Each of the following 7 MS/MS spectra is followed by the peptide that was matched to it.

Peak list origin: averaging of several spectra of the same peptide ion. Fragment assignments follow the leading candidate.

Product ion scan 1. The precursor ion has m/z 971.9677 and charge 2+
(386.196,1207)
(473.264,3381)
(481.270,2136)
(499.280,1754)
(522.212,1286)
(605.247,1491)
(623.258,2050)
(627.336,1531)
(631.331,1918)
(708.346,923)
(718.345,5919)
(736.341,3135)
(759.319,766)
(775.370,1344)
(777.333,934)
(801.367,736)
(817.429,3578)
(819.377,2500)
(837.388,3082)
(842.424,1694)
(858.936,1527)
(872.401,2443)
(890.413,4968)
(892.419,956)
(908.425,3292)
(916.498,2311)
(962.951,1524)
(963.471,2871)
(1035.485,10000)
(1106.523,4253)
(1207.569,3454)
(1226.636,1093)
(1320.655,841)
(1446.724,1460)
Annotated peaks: y7 = 775.370; y9 +PY = 1035.485; y10 +A = 1106.523; y11 +T = 1207.569; y12 +L = 1320.655; b5 = 522.212; b6 +T = 623.258; b7 +L = 736.341; b8 +T = 837.388; b9 +A = 908.425; b6-H2O = 605.247; b8-H2O = 819.377; b9-H2O = 890.413; a7 = 708.346; p-H2O(2+) = 962.951
Possible sequences:
  GATYETLTAPYN(+0.98)DVEAVK - 0.90

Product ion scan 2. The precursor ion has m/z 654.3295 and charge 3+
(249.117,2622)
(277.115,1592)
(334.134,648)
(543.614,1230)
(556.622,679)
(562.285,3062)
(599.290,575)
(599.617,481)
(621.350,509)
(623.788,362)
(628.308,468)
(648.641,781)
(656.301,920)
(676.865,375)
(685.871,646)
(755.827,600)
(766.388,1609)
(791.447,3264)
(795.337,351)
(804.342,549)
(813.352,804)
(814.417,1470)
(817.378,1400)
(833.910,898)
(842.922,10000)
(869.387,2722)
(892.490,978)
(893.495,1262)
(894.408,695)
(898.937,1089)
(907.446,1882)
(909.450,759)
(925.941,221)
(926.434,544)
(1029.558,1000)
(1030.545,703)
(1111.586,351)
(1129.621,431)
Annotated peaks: y6 = 791.447; y7 +T = 892.490; y8 +H = 1029.558; y10(2+) +IV = 621.350; y11(2+) +E = 685.871; y13(2+) +PC(+57.02) = 814.417; y14(2+) +G = 842.922; y14(3+) = 562.285; y15(2+) +E = 907.446; b2 +FE = 277.115; b3 +G = 334.134; y9-NH3 = 1111.586; y11-H2O(2+) = 676.865; y14-H2O(2+) = 833.910; a2 = 249.117; p-NH3(3+) = 648.641; y8 isotope = 1030.545
Possible sequences:
  FEGPC(+57.02)EIVHTPFRPFK - 0.99

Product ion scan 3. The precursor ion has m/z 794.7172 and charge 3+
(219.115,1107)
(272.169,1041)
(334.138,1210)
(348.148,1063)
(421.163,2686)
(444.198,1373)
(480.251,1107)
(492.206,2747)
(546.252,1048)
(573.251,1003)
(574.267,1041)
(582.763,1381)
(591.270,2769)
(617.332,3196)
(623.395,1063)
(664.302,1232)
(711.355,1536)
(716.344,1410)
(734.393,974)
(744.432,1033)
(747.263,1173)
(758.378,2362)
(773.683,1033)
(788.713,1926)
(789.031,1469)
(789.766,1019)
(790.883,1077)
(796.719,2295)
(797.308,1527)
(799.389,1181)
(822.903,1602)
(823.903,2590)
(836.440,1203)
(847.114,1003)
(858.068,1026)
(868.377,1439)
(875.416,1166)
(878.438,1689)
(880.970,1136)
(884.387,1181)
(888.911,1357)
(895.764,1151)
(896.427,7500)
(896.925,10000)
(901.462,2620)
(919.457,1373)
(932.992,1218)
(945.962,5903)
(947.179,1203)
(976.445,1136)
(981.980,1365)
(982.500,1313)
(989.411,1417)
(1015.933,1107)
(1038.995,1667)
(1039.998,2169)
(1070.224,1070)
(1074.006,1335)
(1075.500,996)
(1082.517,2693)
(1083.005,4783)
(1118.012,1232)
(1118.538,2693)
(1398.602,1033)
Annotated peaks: y5 = 617.332; y7 +HF = 901.462; y12(2+) = 758.378; y13(2+) +E = 822.903; y14(2+) +F = 896.427; y15(2+) +V = 945.962; y18(2+) +SDA = 1082.517; y19(2+) +A = 1118.012; b2 +FA = 219.115; b4 +SD = 421.163; b5 +A = 492.206; b6 +V = 591.270; b18(2+) = 1038.995; y8-H2O = 982.500; y18-NH3(2+) = 1074.006; b6-H2O = 573.251; p-H2O(3+) = 788.713; p-NH3(3+) = 789.031; y14(2+) isotope = 896.925; y18(2+) isotope = 1083.005
Possible sequences:
  FASDAVFENQC(+57.02)LVHFPTLMR - 0.99

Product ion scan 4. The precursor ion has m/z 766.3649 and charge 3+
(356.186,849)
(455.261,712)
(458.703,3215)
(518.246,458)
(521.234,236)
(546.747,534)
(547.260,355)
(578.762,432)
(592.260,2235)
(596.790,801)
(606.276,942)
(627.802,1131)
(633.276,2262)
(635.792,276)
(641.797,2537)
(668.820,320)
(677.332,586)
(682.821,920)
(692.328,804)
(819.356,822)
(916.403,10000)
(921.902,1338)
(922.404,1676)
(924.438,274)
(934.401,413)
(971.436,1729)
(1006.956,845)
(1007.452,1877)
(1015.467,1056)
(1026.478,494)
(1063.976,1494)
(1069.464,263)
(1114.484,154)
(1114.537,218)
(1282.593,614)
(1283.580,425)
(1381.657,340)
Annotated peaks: y5 = 518.246; y6 +N(+0.98) = 633.276; y7 +W = 819.356; y8 +P = 916.403; y8(2+) = 458.703; y9 +V = 1015.467; y10 +V = 1114.537; y16(2+) = 921.902; y17(2+) +V = 971.436; y18(2+) +A = 1006.956; y19(2+) +N = 1063.976; b4 = 356.186; b5 +V = 455.261; b11(2+) = 592.260; b12 +V = 1282.593; b12(2+) = 641.797; b13 +V = 1381.657; b13-NH3(2+) = 682.821; y16(2+) isotope = 922.404; y18(2+) isotope = 1007.452; b12 isotope = 1283.580
Possible sequences:
  GINAVC(+57.02)THLGC(+57.02)VVPWN(+0.98)GAENK - 0.98

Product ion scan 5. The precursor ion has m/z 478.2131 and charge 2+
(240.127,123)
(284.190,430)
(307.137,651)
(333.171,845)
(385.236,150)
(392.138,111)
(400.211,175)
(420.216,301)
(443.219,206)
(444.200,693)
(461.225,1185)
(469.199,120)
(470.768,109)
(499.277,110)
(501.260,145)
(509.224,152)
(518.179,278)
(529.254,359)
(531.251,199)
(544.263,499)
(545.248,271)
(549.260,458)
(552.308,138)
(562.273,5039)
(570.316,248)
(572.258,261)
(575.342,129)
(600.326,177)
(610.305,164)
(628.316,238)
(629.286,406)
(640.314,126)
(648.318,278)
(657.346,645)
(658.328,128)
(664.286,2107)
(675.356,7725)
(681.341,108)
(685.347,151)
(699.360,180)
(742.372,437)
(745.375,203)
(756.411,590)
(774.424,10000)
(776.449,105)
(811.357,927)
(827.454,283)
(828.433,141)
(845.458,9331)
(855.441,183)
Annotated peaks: y2 +C(+57.02)K = 307.137; y3 +I = 420.216; y4 +E = 549.260; y5 +D = 664.286; y6 +F = 811.357; y4-H2O = 531.251; b5-H2O = 518.179; p-H2O(2+) = 469.199
Possible sequences:
  GSFDEIC(+57.02)K - 0.90

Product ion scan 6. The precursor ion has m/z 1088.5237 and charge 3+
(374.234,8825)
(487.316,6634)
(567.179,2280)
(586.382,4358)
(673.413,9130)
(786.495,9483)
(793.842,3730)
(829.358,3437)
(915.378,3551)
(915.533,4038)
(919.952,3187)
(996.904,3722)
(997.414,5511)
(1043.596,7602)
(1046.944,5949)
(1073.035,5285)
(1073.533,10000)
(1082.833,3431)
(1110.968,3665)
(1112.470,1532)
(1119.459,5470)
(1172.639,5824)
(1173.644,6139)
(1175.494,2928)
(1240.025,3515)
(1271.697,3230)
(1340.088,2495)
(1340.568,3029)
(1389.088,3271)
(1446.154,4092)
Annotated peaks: y3 +NLK = 374.234; y4 +I = 487.316; y5 +V = 586.382; y6 +S = 673.413; y7 +L = 786.495; y8 +E = 915.533; y9 +Q = 1043.596; y10 +E = 1172.639; y11 +V = 1271.697; y19(2+) = 1073.035; b10 = 1119.459; b14(2+) = 793.842; b15(2+) +A = 829.358; b17(2+) +GD = 915.378; b18(2+) +Y = 996.904; b20(2+) +VE = 1110.968; b25(2+) = 1389.088; p-NH3(3+) = 1082.833; b18(2+) isotope = 997.414; y19(2+) isotope = 1073.533; y10 isotope = 1173.644
Possible sequences:
  FAETPDAHSYPPIC(+57.02)AGDYVEQELSVINLK - 0.90

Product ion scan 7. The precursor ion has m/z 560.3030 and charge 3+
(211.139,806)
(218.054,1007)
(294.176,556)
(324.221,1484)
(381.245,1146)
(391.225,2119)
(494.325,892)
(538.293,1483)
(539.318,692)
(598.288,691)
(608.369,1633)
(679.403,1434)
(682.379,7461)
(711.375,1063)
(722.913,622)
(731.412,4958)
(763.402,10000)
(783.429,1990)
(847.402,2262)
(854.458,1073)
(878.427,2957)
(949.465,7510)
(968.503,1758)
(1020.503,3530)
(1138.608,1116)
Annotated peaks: y6 = 682.379; y7 +T = 783.429; y8 +A = 854.458; y9 +N = 968.503; y11 +GI = 1138.608; y14(2+) +PLL = 731.412; b2 +GC(+57.02) = 218.054; b6 = 598.288; b7 +I = 711.375; y14-NH3(2+) = 722.913; b9-H2O = 878.427; internal PL = 211.139; internal PLL = 324.221; internal PLLG = 381.245; internal PLLGI = 494.325; internal PLLGIN = 608.369
Possible sequences:
  GC(+57.02)PLLGINATPTLSHK - 0.90

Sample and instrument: Species sampled: Zea mays. The fragmentation method was CID.